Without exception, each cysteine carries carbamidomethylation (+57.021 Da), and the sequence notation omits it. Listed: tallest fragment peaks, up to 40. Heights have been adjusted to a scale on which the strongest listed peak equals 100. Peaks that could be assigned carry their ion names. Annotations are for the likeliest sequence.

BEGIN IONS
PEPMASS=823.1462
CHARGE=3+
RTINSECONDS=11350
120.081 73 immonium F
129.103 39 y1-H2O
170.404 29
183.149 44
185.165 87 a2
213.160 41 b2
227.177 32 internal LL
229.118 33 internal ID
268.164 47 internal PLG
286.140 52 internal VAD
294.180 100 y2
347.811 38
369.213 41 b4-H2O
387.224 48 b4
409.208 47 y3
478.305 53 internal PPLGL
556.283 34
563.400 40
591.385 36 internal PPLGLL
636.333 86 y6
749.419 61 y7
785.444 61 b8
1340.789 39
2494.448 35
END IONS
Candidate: IVSSLVADVIMPPLGLLIGGIDFK
Match confidence: highly likely
PTMs: none
Precursor error: -0.2 ppm
Matched intensity: 78%
Backbone bonds with an ion: 7 of 23
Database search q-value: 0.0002
Protein: Large-conductance mechanosensitive channel (mscL, B4F1L3)
Taxon: Proteus mirabilis

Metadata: The study's record names Candida albicans and Proteus mirabilis HI4320. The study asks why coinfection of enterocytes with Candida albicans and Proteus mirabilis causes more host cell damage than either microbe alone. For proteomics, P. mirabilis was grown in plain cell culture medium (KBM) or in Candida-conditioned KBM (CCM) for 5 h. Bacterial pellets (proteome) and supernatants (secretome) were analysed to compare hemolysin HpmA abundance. Sample details: strain: HI4320; medium: KBM cell culture medium; treatment: none (unconditioned medium); time: 5 h. Enzymatic digestion was performed using trypsin. Mass spectrometer used: Q Exactive HF.